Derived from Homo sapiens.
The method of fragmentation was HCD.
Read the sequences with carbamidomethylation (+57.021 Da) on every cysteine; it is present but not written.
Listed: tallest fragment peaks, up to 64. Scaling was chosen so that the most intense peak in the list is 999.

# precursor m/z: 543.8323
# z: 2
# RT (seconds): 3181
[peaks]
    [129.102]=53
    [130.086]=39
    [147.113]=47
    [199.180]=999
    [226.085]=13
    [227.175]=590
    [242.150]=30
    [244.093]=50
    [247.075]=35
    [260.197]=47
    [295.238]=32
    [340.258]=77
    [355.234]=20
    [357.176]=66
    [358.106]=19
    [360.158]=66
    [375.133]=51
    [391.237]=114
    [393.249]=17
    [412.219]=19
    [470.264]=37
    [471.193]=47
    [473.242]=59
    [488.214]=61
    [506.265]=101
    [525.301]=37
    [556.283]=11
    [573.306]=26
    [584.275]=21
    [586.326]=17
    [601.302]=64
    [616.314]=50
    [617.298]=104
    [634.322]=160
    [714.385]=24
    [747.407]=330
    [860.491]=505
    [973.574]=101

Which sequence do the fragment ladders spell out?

Converting the precursor at m/z 543.8323 (2+) to neutral mass gives 1085.650 Da.

y ladder from the C-terminus, baseline water + proton = 19.018:
y1 147.113: +128.095 = K
y2 260.197: +113.084 = L/I
y3 391.237: +131.040 = M
y4 506.265: +115.028 = D
y5 634.322: +128.057 = Q
y6 747.407: +113.085 = L/I
y7 860.491: +113.084 = L/I
y8 973.574: +113.083 = L/I
How far from the last y ion to MH+? 113.08 = L/I

b series, N-terminal residue first, counted from a proton (1.007):
b2 227.175: +226.168 = a gap consistent with L/I + L/I
b3 340.258: +113.083 = L/I

Result: ILLLQDMLK, 1085.652 Da (calculated). These steps cannot tell L from I.

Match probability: 0.99
Explained peaks:
129.102,y1-18
130.086,y1-17
147.113,y1
199.180,a2
227.175,b2
242.150,internal LQ
244.093,internal QD
247.075,internal DM
260.197,y2
340.258,b3
355.234,internal LLQ
357.176,internal LQD
360.158,internal DML
375.133,internal QDM
391.237,y3
470.264,internal LLQD
488.214,internal LQDM
506.265,y4
616.314,y5-18
617.298,y5-17
634.322,y5
747.407,y6
860.491,y7
973.574,y8